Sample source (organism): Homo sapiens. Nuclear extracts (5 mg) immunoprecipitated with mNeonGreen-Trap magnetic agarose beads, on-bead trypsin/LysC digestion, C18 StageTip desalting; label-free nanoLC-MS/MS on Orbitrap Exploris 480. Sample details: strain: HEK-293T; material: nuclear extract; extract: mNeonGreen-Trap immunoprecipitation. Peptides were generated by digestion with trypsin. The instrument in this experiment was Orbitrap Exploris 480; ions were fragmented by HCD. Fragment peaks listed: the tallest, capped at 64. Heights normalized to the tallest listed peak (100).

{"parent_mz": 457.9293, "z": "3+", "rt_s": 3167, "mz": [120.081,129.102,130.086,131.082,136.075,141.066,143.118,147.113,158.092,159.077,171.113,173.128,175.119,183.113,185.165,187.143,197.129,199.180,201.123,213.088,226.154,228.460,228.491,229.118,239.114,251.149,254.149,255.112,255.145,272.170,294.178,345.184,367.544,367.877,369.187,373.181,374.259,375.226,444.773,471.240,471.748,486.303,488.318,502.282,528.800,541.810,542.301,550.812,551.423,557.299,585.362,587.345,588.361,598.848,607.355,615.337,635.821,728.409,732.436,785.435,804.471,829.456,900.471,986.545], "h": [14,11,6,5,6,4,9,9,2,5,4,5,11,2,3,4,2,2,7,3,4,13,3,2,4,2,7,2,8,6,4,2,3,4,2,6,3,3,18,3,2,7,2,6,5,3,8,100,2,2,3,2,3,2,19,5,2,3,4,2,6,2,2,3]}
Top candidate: GTLPDRFVITPR (confidence 0.99)
Chemical formula: C62H102N18O17 | Theoretical neutral mass: 1370.7670 Da | Precursor mass error: -0.7 ppm | Matched intensity: 61% | Cleavages seen: 9 of 11 | Protein: Nuclear envelope pore membrane protein POM 121C (POM121C, A8CG34) | Location: 195-206 | Measured neutral mass: 1370.766 Da | Order taken from the database: G1-T2, I9-T10
Peak labels: 120.081: imm(F); 131.082: a2; 141.066: b2-H2O; 158.092: y1-NH3; 159.077: b2; 175.119: y1; 213.088: int. PD; 254.149: b3-H2O; 255.145: y2-NH3; 272.170: y2; 367.544: y9^3; 367.877: y9^3+i; 369.187: int. PDR; 444.773: y7^2; 486.303: y4; 502.282: y8^2; 541.810: b10-H2O^2; 542.301: b10-NH3^2; 550.812: b10^2; 585.362: y5; 598.848: y10-NH3^2; 607.355: y10^2; 728.409: int. PDRFVI; 732.436: y6; 986.545: y8-NH3